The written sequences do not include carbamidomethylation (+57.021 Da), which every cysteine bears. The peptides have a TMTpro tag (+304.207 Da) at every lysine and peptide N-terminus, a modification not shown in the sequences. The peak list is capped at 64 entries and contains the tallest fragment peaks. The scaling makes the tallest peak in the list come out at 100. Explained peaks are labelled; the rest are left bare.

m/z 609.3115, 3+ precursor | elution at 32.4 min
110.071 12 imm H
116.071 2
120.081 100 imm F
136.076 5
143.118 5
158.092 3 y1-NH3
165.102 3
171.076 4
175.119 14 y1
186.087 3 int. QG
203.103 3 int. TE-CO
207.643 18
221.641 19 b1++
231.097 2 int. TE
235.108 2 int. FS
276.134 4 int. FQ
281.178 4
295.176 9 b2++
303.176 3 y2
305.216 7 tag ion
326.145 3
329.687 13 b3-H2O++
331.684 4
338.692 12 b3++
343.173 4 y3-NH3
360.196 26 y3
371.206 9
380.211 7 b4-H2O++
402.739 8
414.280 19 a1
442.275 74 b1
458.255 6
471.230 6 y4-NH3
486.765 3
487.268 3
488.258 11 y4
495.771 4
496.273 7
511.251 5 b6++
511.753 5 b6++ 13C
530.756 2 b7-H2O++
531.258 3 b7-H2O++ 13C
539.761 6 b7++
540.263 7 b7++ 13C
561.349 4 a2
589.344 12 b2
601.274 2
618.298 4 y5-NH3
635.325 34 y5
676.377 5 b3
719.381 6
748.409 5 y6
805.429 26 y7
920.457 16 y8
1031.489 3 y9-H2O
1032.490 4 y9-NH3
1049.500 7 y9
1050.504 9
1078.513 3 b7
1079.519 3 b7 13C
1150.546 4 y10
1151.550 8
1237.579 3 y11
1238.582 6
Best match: HFSTEDGIFQGQR
Chance of being right: 99%
Modifications: only the fixed ones; Precursor mass error: +2.6 ppm; Cleavages seen: 12 of 12; Protein match: WD repeat-containing protein 74 (WDR74, Q6RFH5); Location: 69-81; Order taken from the database: none

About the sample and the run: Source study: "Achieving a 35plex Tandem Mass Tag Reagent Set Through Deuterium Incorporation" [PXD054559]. Biological source: Homo sapiens. Sample details: material: cells. Proteolysis: trypsin. Ion dissociation was performed by HCD.